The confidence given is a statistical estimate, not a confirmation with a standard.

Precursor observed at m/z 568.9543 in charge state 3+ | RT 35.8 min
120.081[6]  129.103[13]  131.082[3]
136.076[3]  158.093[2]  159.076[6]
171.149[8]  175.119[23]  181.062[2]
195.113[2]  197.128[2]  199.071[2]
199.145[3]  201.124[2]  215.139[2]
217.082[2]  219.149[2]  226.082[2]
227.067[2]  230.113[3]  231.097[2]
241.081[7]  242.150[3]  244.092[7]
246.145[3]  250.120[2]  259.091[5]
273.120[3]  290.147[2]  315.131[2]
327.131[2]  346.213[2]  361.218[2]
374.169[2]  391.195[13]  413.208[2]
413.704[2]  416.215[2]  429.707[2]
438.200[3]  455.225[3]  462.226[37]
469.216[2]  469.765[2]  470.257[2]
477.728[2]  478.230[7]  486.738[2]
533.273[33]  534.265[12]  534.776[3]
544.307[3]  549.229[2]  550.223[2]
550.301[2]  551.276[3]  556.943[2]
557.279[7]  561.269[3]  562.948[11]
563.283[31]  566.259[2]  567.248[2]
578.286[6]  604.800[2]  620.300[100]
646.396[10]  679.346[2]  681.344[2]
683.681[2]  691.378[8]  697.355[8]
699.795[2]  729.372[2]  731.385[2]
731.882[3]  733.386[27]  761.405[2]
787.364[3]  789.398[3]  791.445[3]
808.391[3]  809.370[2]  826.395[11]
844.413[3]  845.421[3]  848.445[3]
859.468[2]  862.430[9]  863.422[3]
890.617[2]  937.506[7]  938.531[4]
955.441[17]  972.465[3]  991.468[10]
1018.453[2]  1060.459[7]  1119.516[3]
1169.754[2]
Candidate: [Acetyl]-TNSKLQEELSAATDR, 99%
Monoisotopic mass: 1703.8326 Da | Precursor mass error: +5.0 ppm | Bonds covered: 10 of 14 | Protein: RUN and FYVE domain-containing protein 1 (RUFY1, Q96T51) | Position in protein: 335-349 | Taxon: Homo sapiens
Peaks accounted for:
ion	m/z
y(6)	620.300
y(4)	462.226
y(5)	533.273
precursor-17(3+)	563.283
y(7)	733.386
y(1)	175.119
b(8)-17	955.441
y(3)	391.195
b(9)-18(2+)	534.265
precursor-18(3+)	562.948
b(7)-17	826.395
y(9)	991.468
y(8)	862.430
b(6)-17	697.355
b(8)-17(2+)	478.230
b(2)-17	241.081
b(10)-17(2+)	578.286
int(SA)	159.076
int(EE)	259.091
b(4)-18	455.225
y(10)	1119.516
b(8)	972.465
y(8)-18+i	845.421
y(8)-18	844.413
int(SA-28)	131.082
y(2)-17	273.120
a(2)	230.113
int(LQ)	242.150
int(TD)	217.082
y(2)	290.147
b(7)-17(2+)	413.704
b(3)-18	327.131
int(LS)	201.124
b(8)-18(2+)	477.728
b(7)-18(2+)	413.208
int(TD-18)	199.071
b(8)(2+)	486.738
int(EE-28)	231.097
y(3)-17	374.169
y(1)-17	158.093

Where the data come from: The sample analysed here came from Homo sapiens. Cleavage enzyme: trypsin. Fragmentation by HCD.